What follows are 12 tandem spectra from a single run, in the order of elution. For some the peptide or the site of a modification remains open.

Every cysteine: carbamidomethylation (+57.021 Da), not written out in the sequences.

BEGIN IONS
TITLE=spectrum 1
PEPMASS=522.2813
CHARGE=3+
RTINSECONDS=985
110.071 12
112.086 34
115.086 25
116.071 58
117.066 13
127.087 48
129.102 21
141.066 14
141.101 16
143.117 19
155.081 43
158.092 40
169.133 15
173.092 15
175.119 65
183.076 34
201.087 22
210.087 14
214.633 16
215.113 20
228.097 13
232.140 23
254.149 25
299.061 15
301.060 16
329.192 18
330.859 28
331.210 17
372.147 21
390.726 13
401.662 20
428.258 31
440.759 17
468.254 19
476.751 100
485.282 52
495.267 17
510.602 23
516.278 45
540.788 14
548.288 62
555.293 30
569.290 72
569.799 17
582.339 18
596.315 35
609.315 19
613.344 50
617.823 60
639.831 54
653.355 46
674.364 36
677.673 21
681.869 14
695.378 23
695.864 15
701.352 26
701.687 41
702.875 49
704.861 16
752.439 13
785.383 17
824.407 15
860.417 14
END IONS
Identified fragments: y1 +R 175.12, y2 +G 232.14, y3 +V 331.21, y4 +P 428.26, y4^2+ 214.63, y5 +G 485.28, y6 +Q 613.34, y8 +GD 785.38, y11^2+ +GPR 548.29, b2 +E[Methyl]G 201.09, b7^2+ 390.73, b9^2+ +GD 476.75, b10^2+ +Q 540.79, b11^2+ +G 569.29, b12^2+ +P 617.82, b14^2+ +VG 695.86, y1-NH3 158.09, y2-NH3 215.11, y5-NH3 468.25, y6-NH3 596.32, y13-NH3^2+ 674.36, y14-NH3^2+ 702.88, b2-H2O 183.08, b12-NH3^2+ 609.32, a1 116.07, a2 173.09, precursor-H2O^3+ 516.28, internal GP-CO 127.09, internal GP 155.08, internal GPV 254.15, R-NH3 immonium 112.09
Suggested sequence: E[Methyl]GIRGPRGDQGPVGR
Probability correct: 70%
Could also be: EGIR[Methyl]GPRGDQGPVGR (confidence 10%); EGIRGPR[Methyl]GDQGPVGR (confidence 10%); none of these (confidence 10%)
Localization is not certain.
Protein: Collagen alpha-2(I) chain (Col1a2, P02466); Residues: 822-836

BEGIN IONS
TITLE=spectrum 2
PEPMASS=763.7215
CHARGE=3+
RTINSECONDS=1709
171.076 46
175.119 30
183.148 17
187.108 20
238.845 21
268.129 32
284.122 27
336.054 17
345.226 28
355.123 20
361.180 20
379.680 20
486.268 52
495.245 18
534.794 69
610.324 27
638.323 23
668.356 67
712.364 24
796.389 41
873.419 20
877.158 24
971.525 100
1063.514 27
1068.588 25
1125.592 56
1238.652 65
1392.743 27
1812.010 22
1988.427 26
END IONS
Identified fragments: y1 +R 175.12, y3 +GI 345.23, y10 971.53, y10^2+ 486.27, y11 +P 1068.59, y11^2+ 534.79, y12 +G 1125.59, y13 +P[Oxidation] 1238.65, y14^2+ +P 668.36, y15 +G 1392.74, b9 796.39, internal GP[Oxidation] 171.08, internal P[Oxidation]GP 268.13, internal GP[Oxidation]P[Oxidation] 284.12
Suggested sequence: TGP[Oxidation]P[Oxidation]GPSGITGPP[Oxidation]GPP[Oxidation]GAAGKEGIR
Probability correct: 15%
Could also be: TGPP[Oxidation]GP[Oxidation]SGITGPP[Oxidation]GPP[Oxidation]GAAGKEGIR (confidence 15%); none of these (confidence 70%)
Localization is not certain.

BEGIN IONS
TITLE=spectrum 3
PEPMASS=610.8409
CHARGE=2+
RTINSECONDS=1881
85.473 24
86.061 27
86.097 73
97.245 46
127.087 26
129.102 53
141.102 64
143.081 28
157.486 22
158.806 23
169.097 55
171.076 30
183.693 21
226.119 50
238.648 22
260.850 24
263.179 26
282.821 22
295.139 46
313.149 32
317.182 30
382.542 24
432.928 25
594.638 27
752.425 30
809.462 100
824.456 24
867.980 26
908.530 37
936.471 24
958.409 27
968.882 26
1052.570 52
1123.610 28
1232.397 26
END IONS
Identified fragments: y9 809.46, y10 +V 908.53, y12 +GS 1052.57, y13 +A 1123.61, b2 +PA 169.10, b3 +G 226.12, b4 +S 313.15, b4-H2O 295.14, a2 141.10
Suggested sequence: PAGSVGPVGAVGPR
Probability correct: 90%
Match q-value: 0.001; Protein: Collagen alpha-2(I) chain (Col1a2, P02466); Residues: 989-1002; Cleavage: one end was not made by the enzyme

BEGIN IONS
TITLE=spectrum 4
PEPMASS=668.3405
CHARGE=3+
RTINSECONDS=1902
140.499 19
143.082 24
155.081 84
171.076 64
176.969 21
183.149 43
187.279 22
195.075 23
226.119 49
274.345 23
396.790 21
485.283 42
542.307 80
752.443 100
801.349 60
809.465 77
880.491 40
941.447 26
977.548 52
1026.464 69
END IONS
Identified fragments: no assignments
Suggested sequence: unassigned

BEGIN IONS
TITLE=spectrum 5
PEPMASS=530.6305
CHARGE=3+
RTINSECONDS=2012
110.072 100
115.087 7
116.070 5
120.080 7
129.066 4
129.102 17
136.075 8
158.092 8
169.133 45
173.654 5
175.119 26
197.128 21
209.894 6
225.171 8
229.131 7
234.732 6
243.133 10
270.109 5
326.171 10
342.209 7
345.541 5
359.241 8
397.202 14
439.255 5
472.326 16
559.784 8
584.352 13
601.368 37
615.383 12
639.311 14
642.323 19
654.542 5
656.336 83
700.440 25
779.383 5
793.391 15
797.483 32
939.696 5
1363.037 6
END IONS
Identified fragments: y1 +R 175.12, y3 +LA 359.24, y4 +L 472.33, y5 +E 601.37, y6 +V 700.44, y7 +P 797.48, b6 656.34, b7 +H 793.39, b7^2+ 397.20, b10^2+ +PVE 559.78, y1-NH3 158.09, y2-NH3 229.13, y3-NH3 342.21, b6-NH3 639.31, internal AG 129.07, internal PV-CO 169.13, internal PV 197.13, internal LE 243.13, internal PVE 326.17, internal PVEL 439.26, H immonium 110.07
Suggested sequence: R[Methyl]LEAGDHPVELLAR
Probability correct: 35%
Could also be: RLE[Methyl]AGDHPVELLAR (confidence 35%); RLEAGD[Methyl]HPVELLAR (confidence 15%); none of these (confidence 15%)
Localization is not certain.
Protein: SPARC (Sparc, P16975); Residues: 203-216

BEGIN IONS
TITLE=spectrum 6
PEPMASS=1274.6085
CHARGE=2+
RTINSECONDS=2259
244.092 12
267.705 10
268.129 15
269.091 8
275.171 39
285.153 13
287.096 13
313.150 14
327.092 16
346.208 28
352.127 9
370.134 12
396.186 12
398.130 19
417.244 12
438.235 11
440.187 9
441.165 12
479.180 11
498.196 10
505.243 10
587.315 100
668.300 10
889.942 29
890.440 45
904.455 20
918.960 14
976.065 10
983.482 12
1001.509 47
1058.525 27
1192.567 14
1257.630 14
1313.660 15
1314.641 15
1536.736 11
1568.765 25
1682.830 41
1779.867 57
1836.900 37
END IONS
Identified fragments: y3 +GAK 275.17, y4 +A 346.21, y5 +A 417.24, y7 +P[Oxidation]G 587.32, y10 +P[Oxidation]GF 904.46, y11 +P 1001.51, y12 +G 1058.53, y15 +GPT 1313.66, y18 +GPT 1568.77, y20^2+ +PP[Oxidation] 889.94, b3 +GND 287.10, b3-H2O 269.09, b4-NH3 327.09, b5-NH3 398.13, internal DGA 244.09, internal GPP[Oxidation] 268.13, internal GAVG 285.15, internal GPTG 313.15, y20^2+ isotope 890.44
Suggested sequence: GNDGAVGAAGPP[Oxidation]GPTGPTGPP[Oxidation]GFP[Oxidation]GAAGAK
Probability correct: 35%
Could also be: none of these (confidence 65%)

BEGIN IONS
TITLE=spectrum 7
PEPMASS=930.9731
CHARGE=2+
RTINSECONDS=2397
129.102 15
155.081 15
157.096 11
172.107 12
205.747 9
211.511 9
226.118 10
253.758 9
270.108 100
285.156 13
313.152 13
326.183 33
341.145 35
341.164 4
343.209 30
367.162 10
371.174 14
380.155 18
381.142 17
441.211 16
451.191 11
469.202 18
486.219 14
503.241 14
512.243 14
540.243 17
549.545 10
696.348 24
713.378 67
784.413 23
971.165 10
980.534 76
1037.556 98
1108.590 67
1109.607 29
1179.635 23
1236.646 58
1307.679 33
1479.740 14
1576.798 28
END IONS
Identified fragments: y3 +PGR[Methyl] 343.21, y4 +C 503.24, y6 +PL 713.38, y7 +A 784.41, y9 +PV 980.53, y10 +G 1037.56, y11 +A 1108.59, y12 +A 1179.64, y13 +G 1236.65, y14 +A 1307.68, y16 +GD 1479.74, y17 +P 1576.80, b2 +VG 157.10, b3 +Q 285.16, y1-NH3 172.11, y3-NH3 326.18, y4-NH3 486.22, y6-NH3 696.35, a2 129.10, internal PG 155.08, internal QP 226.12, internal PGD 270.11, internal PGDA 341.15, internal PLC 371.17, internal PGDAGA 469.20
Suggested sequence: VGQPGDAGAAGPVAPLCPGR[Methyl]
Probability correct: 85%
Could also be: none of these (confidence 15%)
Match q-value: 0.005; Protein: Alpha-2-HS-glycoprotein (Ahsg, P24090); Residues: 327-346

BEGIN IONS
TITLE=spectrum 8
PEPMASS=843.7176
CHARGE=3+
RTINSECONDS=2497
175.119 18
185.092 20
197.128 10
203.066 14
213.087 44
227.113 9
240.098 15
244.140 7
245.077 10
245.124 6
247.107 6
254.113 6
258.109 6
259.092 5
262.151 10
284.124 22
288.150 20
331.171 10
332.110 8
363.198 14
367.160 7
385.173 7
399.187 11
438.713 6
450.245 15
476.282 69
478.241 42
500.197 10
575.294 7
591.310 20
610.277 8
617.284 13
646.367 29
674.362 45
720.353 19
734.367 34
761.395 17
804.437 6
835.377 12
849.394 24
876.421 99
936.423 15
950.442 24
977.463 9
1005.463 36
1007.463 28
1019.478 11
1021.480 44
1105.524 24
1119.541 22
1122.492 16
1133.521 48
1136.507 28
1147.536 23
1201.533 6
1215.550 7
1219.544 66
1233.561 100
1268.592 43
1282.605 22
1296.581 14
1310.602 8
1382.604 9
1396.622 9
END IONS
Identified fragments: y1 +R 175.12, y2 +S 262.15, y3 +T 363.20, y4 +L 476.28, y5 +D 591.31, y6 +E[Methyl] 734.37, y7 +D 849.39, y8 +T 950.44, y9 +A 1021.48, y10 +D 1136.51, y11 +P 1233.56, y11^2+ 617.28, y12 +Y 1396.62, b2 +SR 244.14, b3 +S 331.17, b4 +F 478.24, b5 +P 575.29, b5^2+ 288.15, b6 +V 674.36, b7 +S 761.40, b8 +D 876.42, b8^2+ 438.71, b9 +E 1005.46, b10 +Q 1133.52, b11 +Y 1296.58, y2-NH3 245.12, y11-H2O 1215.55, b2-NH3 227.11, a4 450.25, a6 646.37, a9 977.46, a10 1105.52, a11 1268.59, internal PD-CO 185.09, internal PV 197.13, internal SD 203.07, internal PD 213.09, internal EQ-H2O 240.10, internal DE 245.08, internal EQ 258.11, internal DE[Methyl] 259.09, internal PDA 284.12, internal SDE 332.11, internal PDAT 385.17, internal PVSD 399.19, internal PDATD 500.20
Suggested sequence: SRSFPVSDEQYPDATDE[Methyl]DLTSR
Probability correct: 55%
Could also be: SRSFPVSDEQYPDATD[Methyl]EDLTSR (confidence 20%); SRSFPVSDEQYPD[Methyl]ATDEDLTSR (confidence 10%); none of these (confidence 15%)
Localization is not certain.
Protein: Osteopontin (Spp1, P08721); Residues: 156-177

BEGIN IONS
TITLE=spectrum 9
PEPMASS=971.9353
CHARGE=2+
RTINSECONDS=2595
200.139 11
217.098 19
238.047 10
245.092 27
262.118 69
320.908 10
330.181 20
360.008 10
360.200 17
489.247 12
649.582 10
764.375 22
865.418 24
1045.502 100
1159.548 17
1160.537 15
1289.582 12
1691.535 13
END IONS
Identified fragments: y3 +NAR 360.20, y4 +E 489.25, y6 +FQ 764.38, y7 +T 865.42, b2 +FN 262.12, y9-CH4SO 1045.50, y10-CH4SO 1159.55, b2-NH3 245.09
Suggested sequence: FNLDTENPM[Oxidation]TFQENAR
Probability correct: 55%
Could also be: FNLDTENP[Oxidation]MTFQENAR (confidence 35%)
Localization is not certain.

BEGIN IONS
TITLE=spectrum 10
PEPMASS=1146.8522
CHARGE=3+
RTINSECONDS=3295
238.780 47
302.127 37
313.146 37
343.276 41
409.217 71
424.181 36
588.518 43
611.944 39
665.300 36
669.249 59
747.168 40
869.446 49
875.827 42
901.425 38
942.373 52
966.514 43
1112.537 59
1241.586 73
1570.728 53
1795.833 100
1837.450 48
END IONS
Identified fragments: y3 +YAR 409.22, y7 869.45, y9 +NE 1112.54, y10 +E 1241.59, y13 +SEL 1570.73, y15 +PQ 1795.83, b6 669.25, b8 +CI 942.37
Suggested sequence: HEASEDCISQGGTLGTPQSELENEALFEYAR
Probability correct: 90%
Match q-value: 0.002; Cleavage: one end was not made by the enzyme

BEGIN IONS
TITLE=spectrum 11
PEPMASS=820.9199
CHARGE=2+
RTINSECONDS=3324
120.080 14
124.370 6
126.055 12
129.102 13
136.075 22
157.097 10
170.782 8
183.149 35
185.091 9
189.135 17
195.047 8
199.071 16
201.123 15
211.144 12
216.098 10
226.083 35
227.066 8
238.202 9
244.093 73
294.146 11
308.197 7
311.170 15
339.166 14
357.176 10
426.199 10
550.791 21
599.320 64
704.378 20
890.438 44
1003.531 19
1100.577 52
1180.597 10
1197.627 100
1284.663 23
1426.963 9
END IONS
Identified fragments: y1 +R[Methyl] 189.14, y5 704.38, y7 +GE 890.44, y8 +L 1003.53, y9 +P 1100.58, y9^2+ 550.79, y10 +P 1197.63, y10^2+ 599.32, y11 +S 1284.66, b2 +EN 244.09, b3 +L 357.18, y10-NH3 1180.60, b2-H2O 226.08, b2-NH3 227.07, b3-H2O 339.17, b4-H2O 426.20, a2 216.10, internal SP-CO 157.10, internal PL-CO 183.15, internal SP 185.09, internal LS 201.12, internal PL 211.14, internal PPL 308.20
Suggested sequence: ENLSPPLGECLLER[Methyl]
Probability correct: 80%
Could also be: ENLSPPLGECLLE[Methyl]R (confidence 10%)
Localization is not certain.
Protein: Prothrombin (F2, P18292); Residues: 206-219

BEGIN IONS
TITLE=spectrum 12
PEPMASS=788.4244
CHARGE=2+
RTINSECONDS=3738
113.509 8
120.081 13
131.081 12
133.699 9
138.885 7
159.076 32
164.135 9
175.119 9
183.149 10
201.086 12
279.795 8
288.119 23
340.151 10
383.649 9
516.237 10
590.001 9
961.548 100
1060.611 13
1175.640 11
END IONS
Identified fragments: y1 +R 175.12, y8 961.55, y9 +V 1060.61, y10 +D 1175.64, b2 +SA 159.08, b3 +E 288.12, b5 +LD 516.24, a2 131.08, internal AE 201.09, F immonium 120.08
Suggested sequence: SAELDVPIQSIFTR
Probability correct: 90%
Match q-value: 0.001; Protein: Thrombospondin-1 (Thbs1, A0A0G2JV24); Residues: 176-189; Cleavage: one end was not made by the enzyme

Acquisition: Biological source: Rattus rattus. Exploratory bottom-up proteomics of rat limb bones to see how post-mortem conditions affect bone protein decay over short forensic timescales. Whole carcasses and excised fleshed limbs were exposed on a plastic surface, and defleshed bones were buried in soil. Samples were retrieved at intervals over 28 weeks, with 0-week controls. The sample: material: limb bone; extract: acid-insoluble guanidine hydrochloride extract. The protease here was trypsin. For these measurements the instrument was Q Exactive HF.